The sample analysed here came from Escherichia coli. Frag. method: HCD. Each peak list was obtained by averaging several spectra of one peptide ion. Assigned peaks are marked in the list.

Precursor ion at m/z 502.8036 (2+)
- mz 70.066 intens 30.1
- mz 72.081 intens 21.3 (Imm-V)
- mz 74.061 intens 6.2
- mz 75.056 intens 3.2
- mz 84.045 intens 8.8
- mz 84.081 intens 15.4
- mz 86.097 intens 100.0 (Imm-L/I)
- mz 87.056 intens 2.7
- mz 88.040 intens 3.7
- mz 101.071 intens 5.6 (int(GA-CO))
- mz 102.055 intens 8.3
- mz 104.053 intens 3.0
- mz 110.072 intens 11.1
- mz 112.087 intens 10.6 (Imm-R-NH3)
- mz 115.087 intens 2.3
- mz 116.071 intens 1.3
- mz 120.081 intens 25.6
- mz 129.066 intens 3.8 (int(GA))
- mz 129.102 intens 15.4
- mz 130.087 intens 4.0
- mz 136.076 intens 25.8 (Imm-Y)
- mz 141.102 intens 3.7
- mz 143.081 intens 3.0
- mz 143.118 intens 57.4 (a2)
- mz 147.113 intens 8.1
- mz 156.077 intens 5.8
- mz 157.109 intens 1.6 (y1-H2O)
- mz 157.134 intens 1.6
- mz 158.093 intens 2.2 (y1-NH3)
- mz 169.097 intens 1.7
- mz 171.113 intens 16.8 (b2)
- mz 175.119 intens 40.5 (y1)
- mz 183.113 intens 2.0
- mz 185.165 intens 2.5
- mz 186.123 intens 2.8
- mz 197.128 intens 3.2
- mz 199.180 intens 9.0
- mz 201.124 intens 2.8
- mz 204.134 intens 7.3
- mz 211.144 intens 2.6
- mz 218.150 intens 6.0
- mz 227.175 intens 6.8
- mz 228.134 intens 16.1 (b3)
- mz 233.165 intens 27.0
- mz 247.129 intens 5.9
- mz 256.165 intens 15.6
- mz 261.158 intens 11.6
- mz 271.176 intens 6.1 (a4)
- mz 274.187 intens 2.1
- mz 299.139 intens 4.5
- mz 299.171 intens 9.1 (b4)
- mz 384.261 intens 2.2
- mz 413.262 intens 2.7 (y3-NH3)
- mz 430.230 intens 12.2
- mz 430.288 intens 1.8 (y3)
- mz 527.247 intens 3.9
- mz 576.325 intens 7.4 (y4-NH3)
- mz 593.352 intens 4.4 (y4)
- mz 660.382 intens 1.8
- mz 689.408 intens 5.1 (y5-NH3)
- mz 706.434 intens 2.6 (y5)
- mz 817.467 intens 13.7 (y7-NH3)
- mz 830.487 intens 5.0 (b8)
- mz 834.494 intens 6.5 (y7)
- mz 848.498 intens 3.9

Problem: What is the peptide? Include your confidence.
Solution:
- GIGALYVRR [99%]